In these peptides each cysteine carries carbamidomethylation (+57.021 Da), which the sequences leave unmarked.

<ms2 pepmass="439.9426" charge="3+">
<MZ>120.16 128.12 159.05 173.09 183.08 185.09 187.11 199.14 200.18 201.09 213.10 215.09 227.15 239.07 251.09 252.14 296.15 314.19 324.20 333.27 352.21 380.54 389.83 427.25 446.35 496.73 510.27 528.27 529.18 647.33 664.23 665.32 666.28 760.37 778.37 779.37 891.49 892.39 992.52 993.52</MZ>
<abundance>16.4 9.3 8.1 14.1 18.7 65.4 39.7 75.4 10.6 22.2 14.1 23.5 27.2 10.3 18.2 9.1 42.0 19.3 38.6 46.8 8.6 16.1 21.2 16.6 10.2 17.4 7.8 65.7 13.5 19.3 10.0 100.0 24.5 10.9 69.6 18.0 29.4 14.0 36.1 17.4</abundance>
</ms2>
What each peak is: y1 at 185.09, y2 at 314.19, y4 at 528.27, y5 at 665.32, y5++ at 333.27, y6 at 778.37, y6++ at 389.83, y8 at 992.52, y8++ at 496.73, b2 at 227.15, y2-H2O at 296.15, y4-H2O at 510.27, y5-H2O at 647.33, y5-H2O++ at 324.20, y6-H2O at 760.37, a2 at 199.14, y3 or b4 at 427.25, y7++ or b8++ at 446.35, y7 or b8 at 891.49, y4 M+1 at 529.18, y5 M+1 at 666.28, y6 M+1 at 779.37, y8 M+1 at 993.52
Leading candidate: ILVTLLHTLER[Label:13C(6)15N(4)] (confidence 0.99)
Modifications: a heavy SILAC label on R11 | Matched intensity: 75% | Protein: Acetyl-CoA acetyltransferase, cytosolic (ACAT2, Q9BWD1) | Protein's organism: Homo sapiens

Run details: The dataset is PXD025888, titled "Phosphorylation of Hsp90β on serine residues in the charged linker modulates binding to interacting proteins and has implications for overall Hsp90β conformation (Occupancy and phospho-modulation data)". Biological source: Homo sapiens. Data acquired on Orbitrap Fusion. Low-resolution MS/MS; allow 0.5 m/z on fragment masses.